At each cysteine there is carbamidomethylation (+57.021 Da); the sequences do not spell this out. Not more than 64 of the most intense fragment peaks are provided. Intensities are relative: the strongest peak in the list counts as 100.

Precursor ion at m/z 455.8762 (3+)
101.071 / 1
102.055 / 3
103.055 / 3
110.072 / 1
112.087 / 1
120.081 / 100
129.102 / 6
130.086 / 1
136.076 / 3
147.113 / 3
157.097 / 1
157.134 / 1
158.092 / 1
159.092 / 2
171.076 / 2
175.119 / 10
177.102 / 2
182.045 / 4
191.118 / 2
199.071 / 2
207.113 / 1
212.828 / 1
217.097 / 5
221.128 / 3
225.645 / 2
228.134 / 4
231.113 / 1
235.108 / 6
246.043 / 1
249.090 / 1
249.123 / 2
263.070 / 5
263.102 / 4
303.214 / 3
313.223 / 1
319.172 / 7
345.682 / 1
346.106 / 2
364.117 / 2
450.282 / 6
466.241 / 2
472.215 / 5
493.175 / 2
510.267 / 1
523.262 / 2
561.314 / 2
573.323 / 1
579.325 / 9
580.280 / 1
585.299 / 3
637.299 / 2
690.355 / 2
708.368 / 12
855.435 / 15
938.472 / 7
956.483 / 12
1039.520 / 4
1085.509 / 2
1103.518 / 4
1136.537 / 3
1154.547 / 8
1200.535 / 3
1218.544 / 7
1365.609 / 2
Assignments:
- 175.119: y1
- 303.214: y2
- 450.282: y3
- 225.645: y3++
- 579.325: y4
- 708.368: y5
- 855.435: y6
- 956.483: y7
- 1103.518: y8
- 1218.544: y9
- 263.102: b2
- 158.092: y1-NH3
- 561.314: y4-H2O
- 690.355: y5-H2O
- 345.682: y5-H2O++
- 938.472: y7-H2O
- 1039.520: y8-CH4SO
- 1085.509: y8-H2O
- 1154.547: y9-CH4SO
- 1200.535: y9-H2O
- 493.175: b4-H2O
- 235.108: a2
- 1365.609: parent
- 221.128: internal TF-CO
- 231.113: internal TF-H2O
- 249.090: internal M[Oxidation]T
- 249.123: internal TF
- 263.070: internal DM[Oxidation]
- 346.106: internal DM[Oxidation]T-H2O
- 364.117: internal DM[Oxidation]T
- 102.055: Imm-E
- 112.087: Imm-R-NH3
- 120.081: Imm-F
Putative IDs:
1. FDM[Oxidation]TFEEFKR	99%
Molecular formula: C62H88N14O19S
Monoisotopic mass: 1364.6071 Da
Precursor error: -0.2 ppm
Explained intensity: 76%
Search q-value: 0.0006
Observed mass: 1364.607 Da
Order not shown by the fragments: none

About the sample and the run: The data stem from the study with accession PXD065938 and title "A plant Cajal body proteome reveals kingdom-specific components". The sample was obtained from Nicotiana benthamiana. Recorded for this sample: material: leaf; extract: streptavidin-enriched biotinylated proteins; treatment: biotin labelling; method: Q Exactive HF, top7; pooled peak list. Enzyme used for proteolysis: trypsin. Charge deconvolution was applied to those fragments whose charge was readable.